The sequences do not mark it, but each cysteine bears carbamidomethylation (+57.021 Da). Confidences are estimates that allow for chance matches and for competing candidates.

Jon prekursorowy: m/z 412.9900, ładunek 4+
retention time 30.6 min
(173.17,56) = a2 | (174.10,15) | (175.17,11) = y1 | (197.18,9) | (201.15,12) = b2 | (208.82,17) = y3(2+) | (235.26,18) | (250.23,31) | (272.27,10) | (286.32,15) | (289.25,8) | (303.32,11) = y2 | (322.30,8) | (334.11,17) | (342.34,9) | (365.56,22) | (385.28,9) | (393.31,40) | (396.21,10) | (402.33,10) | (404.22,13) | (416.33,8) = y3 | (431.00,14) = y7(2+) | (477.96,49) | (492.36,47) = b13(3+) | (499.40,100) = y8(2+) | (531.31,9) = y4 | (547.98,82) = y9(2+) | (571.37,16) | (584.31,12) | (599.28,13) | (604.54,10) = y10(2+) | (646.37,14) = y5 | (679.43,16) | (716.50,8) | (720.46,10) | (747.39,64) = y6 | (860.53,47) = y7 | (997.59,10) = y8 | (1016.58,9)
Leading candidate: TVQIIPHITDDIKR
Conf.: 0.95
PTMs: none; Formula: C73H125N21O22; Precursor mass error: +0.1 ppm; Explained intensity: 58%; Bonds covered: 11 of 13; Observed mass: 1647.931 Da; Order not shown by the fragments: T1-V2, Q3-I4

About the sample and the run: Digest: trypsin. The spectra were recorded on Orbitrap Fusion Lumos. Fragment tolerance: 0.5 m/z.